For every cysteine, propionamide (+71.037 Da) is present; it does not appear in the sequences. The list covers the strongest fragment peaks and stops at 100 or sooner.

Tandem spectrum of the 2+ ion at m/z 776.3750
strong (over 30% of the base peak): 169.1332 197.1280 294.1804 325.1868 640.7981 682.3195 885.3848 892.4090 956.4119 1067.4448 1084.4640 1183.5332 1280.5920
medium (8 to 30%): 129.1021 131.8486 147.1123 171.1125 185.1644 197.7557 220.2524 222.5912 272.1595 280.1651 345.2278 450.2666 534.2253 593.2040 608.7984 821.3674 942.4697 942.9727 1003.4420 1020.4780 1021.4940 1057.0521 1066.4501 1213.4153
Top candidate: IGTPVQATNM[+15.9949]NDFK
Confidence: 0.99
Formula: C66H106N18O23S; Share of listed intensity explained: 74%; Cleavages seen: 7 of 13; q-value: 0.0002; Organism: Bos taurus; Precursor neutral mass: 1550.735 Da; Residues whose order the peaks leave open: I1-G2, A7-D12
Peak assignments: [(129.1021, "y1-H2O"), (147.1123, "y1"), (169.1332, "internal PV-CO"), (171.1125, "b2"), (197.1280, "internal PV"), (272.1595, "b3"), (294.1804, "y2"), (325.1868, "internal PVQ"), (450.2666, "b5-H2O"), (534.2253, "y9-NH3(2+)"), (608.7984, "y11-CH4SO(2+)"), (640.7981, "y11(2+)"), (682.3195, "y12-H2O(2+)"), (892.4090, "y8-CH4SO"), (956.4119, "y8"), (1020.4780, "y9-CH4SO"), (1066.4501, "y9-H2O"), (1067.4448, "y9-NH3"), (1084.4640, "y9"), (1183.5332, "y10"), (1280.5920, "y11")]

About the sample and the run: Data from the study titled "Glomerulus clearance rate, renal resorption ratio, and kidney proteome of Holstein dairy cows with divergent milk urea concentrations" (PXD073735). The sample was taken from Bos taurus. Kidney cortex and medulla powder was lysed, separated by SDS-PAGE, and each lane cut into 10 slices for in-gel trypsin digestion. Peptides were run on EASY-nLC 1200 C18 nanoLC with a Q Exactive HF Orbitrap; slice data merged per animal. Conditions of this sample: strain: German Holstein; material: kidney cortex and medulla; medium: total mixed ration, 15% crude protein. The protein sample was treated with trypsin for digestion. Measurements were performed with Q Exactive HF as the instrument.